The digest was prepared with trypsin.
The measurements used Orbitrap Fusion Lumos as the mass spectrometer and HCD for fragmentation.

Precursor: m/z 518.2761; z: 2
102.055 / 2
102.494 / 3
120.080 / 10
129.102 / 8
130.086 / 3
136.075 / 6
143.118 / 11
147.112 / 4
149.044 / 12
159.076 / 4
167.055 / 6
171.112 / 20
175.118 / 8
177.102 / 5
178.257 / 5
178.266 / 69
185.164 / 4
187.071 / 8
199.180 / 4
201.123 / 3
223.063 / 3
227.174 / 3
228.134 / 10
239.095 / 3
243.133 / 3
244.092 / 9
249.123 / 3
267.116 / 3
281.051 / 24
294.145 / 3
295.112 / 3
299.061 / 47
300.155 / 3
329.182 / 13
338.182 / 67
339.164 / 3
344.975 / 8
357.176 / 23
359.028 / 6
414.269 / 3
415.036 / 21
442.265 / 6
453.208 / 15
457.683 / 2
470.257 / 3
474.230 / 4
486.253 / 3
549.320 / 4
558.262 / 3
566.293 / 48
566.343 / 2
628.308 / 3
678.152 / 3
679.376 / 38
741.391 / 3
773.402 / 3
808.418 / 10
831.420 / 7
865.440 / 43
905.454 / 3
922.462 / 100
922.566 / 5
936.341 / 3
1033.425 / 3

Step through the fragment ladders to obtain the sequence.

The precursor has m/z 518.2761 and charge 2+, which gives a neutral mass of 1034.538 Da.

The y ladder begins at 19.018 (water plus a proton) and is read from the C-terminus:
y1 175.118: +156.100 = R
y2 338.182: +163.064 = Y
y3 453.208: +115.026 = D
y4 566.293: +113.085 = L/I
y5 679.376: +113.083 = L/I
y6 808.418: +129.042 = E
y7 865.440: +57.022 = G
y8 922.462: +57.022 = G
Remaining mass between the last y ion and MH+: 113.08 = L/I

Stepping through the b ions from the N-terminus, beginning from a proton (1.007):
b2 171.112: +170.105 = a gap that fits A + V, or G + L/I (order open)
b3 228.134: +57.022 = G
b4 357.176: +129.042 = E
b5 470.257: +113.081 = L/I

Peptide match LGGEILDYR; calc. mass 1034.540 Da. These steps cannot tell L from I.

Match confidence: confident
Matched peaks: 102.055 immonium E; 136.075 immonium Y; 143.118 a2; 159.076 int(GE-CO); 171.112 b2; 175.118 y1; 187.071 int(GE); 199.180 int(IL-CO); 227.174 int(IL); 228.134 b3; 243.133 int(EI); 244.092 int(GGE); 300.155 int(GEI); 329.182 a4; 338.182 y2; 339.164 b4-H2O; 357.176 b4; 442.265 a5; 453.208 y3; 470.257 b5; 566.293 y4; 679.376 y5; 808.418 y6; 865.440 y7; 922.462 y8